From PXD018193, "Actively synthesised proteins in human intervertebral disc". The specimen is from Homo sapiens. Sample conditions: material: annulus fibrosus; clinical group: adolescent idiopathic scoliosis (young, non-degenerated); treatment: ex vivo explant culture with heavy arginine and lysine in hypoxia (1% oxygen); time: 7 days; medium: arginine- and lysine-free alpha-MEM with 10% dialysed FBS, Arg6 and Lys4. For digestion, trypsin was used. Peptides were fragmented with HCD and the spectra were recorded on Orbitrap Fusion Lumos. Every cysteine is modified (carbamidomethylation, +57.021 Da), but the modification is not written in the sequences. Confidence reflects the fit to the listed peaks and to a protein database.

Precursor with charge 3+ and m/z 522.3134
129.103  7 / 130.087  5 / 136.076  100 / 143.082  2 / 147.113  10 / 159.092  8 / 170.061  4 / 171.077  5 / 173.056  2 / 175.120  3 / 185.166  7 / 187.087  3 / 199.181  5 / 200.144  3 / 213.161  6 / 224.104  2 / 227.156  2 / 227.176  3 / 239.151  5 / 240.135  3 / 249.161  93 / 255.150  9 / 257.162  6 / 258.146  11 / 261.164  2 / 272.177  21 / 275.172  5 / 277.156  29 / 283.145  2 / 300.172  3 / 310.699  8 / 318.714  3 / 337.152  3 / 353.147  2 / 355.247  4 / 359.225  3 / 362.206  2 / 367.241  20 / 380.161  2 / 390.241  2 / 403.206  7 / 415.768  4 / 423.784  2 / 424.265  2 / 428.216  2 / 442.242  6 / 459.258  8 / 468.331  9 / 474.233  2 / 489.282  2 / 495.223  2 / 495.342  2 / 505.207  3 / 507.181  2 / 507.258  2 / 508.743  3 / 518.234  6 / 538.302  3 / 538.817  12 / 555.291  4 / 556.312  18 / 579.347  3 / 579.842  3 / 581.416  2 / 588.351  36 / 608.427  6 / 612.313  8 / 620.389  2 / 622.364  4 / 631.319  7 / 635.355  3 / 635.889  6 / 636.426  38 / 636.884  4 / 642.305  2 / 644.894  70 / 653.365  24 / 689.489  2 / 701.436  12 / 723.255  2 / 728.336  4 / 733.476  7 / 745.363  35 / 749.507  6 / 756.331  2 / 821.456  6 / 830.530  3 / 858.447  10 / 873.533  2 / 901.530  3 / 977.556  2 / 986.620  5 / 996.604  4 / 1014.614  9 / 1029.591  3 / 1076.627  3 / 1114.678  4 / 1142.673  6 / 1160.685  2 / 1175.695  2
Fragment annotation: y1+ (147.11) | y2+ (275.17) | y3+ (362.21) | y4+ (459.26) | y5+ (556.31) | y6+ (653.37) | y8+ (821.46) | y9+ (977.56) | y9++ (489.28) | y10+ (1076.63) | y10++ (538.82) | y11+ (1175.70) | y11++ (588.35) | y12++ (644.89) | y13++ (701.44) | b2+ (277.16) | b3+ (390.24) | y1-H2O+ (129.10) | y1-NH3+ (130.09) | y2-H2O+ (257.16) | y2-NH3+ (258.15) | y5-H2O+ (538.30) | y6-H2O+ (635.36) | y11-H2O++ (579.35) | y11-NH3++ (579.84) | y12-H2O++ (635.89) | b12-H2O++ (636.88) | a2+ (249.16) | int(IV-CO) (185.17) | int(LI-CO) (199.18) | int(IV) (213.16) | int(LI) (227.18) | int(VVR) (355.25) | int(IVVR) (468.33) | int(PPPSQ) (507.26) | imm. Y (136.08)
Call: YLIVVRPAPPPSQK, 99%
PTMs: none; Elemental formula: C74H121N19O18; Calculated monoisotopic mass: 1563.9137 Da; Precursor error: +3.0 ppm; Intensity explained: 60%; Source protein: Target of Nesh-SH3 (ABI3BP, Q7Z7G0); Measured neutral mass: 1563.918 Da
Further peaks fit a co-eluting peptide: WINLDNNR (2+, m/z 522.76): y1+ (175.12) | b2+ (300.17) | y3+ (403.21) | y4+ (518.23) | y5+ (631.32) | y6+ (745.36) | y7+ (858.45)